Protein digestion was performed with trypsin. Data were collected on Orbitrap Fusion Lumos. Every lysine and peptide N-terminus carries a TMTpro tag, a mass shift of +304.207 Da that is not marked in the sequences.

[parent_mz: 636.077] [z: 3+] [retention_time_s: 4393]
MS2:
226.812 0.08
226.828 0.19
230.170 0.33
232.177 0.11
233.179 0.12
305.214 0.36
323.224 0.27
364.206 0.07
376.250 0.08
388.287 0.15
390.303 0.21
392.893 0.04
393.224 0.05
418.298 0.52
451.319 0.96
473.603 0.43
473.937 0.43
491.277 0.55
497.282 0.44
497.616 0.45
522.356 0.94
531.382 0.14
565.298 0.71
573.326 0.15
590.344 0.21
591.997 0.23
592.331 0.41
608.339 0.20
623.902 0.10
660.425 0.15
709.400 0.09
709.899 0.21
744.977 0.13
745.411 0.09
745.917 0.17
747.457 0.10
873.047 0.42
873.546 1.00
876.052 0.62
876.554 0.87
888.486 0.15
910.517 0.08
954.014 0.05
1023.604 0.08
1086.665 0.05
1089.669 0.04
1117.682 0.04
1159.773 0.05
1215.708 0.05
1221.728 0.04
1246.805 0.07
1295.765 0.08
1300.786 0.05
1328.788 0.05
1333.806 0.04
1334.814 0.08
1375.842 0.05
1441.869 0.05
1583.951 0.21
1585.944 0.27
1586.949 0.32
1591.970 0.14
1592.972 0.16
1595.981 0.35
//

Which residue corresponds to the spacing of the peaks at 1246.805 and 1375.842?
The match is glutamate (E): gap 129.037, residue mass 129.043.

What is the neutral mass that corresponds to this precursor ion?
With 1.00728 as the proton mass, (m/z − 1.00728) × 3 = 1905.209 Da.

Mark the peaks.
y(1) (451.319), b(1) (418.298), intact tag (305.214), a(1) (390.303), b(3) (660.425), b(2) (531.382), b(4) (747.457), y(5)^2 (623.902), b(6) (1023.604), b(5) (910.517), y(5) (1246.805), y(6) (1375.842), y(4) (1159.773)

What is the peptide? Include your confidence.
IIESYLKK (prob. 99%)

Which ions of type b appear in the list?
b1, b2, b3, b4, b5 and b6.

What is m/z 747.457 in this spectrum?
At m/z 747.457 the ion is b(4), which denotes the first 4 residues (IIES), charge 1+.